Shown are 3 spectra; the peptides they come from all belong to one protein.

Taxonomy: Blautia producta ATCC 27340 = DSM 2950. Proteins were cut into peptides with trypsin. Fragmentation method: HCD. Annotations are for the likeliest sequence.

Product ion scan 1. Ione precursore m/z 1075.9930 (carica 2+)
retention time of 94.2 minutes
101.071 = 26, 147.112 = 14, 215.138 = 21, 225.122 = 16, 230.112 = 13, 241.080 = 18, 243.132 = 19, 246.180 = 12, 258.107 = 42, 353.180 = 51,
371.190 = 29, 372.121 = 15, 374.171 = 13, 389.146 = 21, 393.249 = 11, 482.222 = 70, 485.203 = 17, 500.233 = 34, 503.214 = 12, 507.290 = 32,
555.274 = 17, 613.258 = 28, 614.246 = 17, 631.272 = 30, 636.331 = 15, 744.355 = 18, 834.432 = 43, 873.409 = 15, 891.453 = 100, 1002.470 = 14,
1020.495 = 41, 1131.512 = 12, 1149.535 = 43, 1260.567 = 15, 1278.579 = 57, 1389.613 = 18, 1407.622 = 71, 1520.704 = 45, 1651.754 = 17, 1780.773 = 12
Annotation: 147.112: y1, 246.180: y2, 393.249: y3, 507.290: y4, 636.331: y5, 834.432: y7, 891.453: y8, 1020.495: y9, 1149.535: y10, 1278.579: y11, 1407.622: y12, 1520.704: y13, 1651.754: y14, 1780.773: y15, 243.132: b2, 371.190: b3, 500.233: b4, 631.272: b5, 744.355: b6, 1260.567: y11-H2O, 1389.613: y12-H2O, 225.122: b2-H2O, 353.180: b3-H2O, 482.222: b4-H2O, 613.258: b5-H2O, 614.246: b5-NH3, 215.138: a2, 230.112: internal-QE-CO, 258.107: internal-QE, 374.171: internal-EML, 389.146: internal-QEM, 503.214: internal-EMLE, 101.071: Q immonium
Peptide call: ELQEMLEEEEGPTENFVK (confident)

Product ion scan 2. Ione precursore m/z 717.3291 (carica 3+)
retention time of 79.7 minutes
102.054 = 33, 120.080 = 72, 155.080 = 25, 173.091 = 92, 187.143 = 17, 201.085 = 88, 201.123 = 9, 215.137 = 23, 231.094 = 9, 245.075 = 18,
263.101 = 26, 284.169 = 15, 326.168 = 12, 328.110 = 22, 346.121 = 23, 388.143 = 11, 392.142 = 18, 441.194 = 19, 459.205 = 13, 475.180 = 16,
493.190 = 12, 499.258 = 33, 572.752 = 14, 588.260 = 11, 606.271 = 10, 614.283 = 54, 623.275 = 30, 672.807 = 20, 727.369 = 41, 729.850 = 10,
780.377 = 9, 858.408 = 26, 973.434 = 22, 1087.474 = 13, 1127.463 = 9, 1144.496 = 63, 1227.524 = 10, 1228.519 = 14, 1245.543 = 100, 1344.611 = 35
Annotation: 284.169: y2, 499.258: y4, 614.283: y5, 727.369: y6, 858.408: y7, 973.434: y8, 1087.474: y9, 1144.496: y10, 572.752: y10^2, 1245.543: y11, 623.275: y11^2, 1344.611: y12, 672.807: y12^2, 201.085: b2, 1127.463: y10-NH3, 1227.524: y11-H2O, 1228.519: y11-NH3, 173.091: a2, 187.143: internal-TL-CO, 201.123: internal-VT, 215.137: internal-TL, 231.094: internal-ET, 245.075: internal-DE, 263.101: internal-FD, 328.110: internal-DET-H2O, 346.121: internal-DET, 388.143: internal-TGND, 392.142: internal-EFD, 459.205: internal-DETL, 475.180: internal-DMID, 493.190: internal-FDET, 102.054: E immonium, 120.080: F immonium
Peptide call: AEFDETLVTGNDMIDSQHK (confident)

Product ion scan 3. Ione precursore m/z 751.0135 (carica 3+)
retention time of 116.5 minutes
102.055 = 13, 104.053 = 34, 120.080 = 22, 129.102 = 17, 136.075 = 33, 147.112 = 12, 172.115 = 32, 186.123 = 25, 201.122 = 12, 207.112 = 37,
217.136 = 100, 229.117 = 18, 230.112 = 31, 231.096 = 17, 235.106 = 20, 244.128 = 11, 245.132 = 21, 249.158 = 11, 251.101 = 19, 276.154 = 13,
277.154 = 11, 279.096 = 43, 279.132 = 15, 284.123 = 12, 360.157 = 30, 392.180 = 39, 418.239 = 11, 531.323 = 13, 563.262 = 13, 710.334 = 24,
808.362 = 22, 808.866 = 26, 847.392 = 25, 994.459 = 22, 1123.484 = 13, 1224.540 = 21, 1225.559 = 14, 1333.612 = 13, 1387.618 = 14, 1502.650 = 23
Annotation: 147.112: y1, 276.154: y2, 563.262: y5, 710.334: y6, 847.392: y7, 994.459: y8, 1224.540: y10, 1387.618: y11, 1502.650: y12, 808.362: y13^2, 245.132: b2, 360.157: b3, 129.102: y1-H2O, 217.136: a2, 201.122: internal-LD-CO, 207.112: internal-FS-CO, 229.117: internal-LD, 231.096: internal-TE, 235.106: internal-FS, 249.158: internal-YL-CO, 251.101: internal-DY-CO, 277.154: internal-YL, 279.096: internal-DY, 392.180: internal-LDY, 102.055: E immonium, 104.053: M immonium, 120.080: F immonium, 136.075: Y immonium, 808.866: y13^2 M+1
Peptide call: MLDYLLDYTEFHFSAEEK (confident)

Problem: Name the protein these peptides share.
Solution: Hemerythrin family protein (GXM18_00010, A0ABX6J1R2).

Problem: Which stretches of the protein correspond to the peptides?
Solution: AEFDETLVTGNDMIDSQHK (3-21), MLDYLLDYTEFHFSAEEK (46-63), ELQEMLEEEEGPTENFVK (89-106).

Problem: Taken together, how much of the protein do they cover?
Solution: The peptides include 55 of the 140 residues of the protein (39%).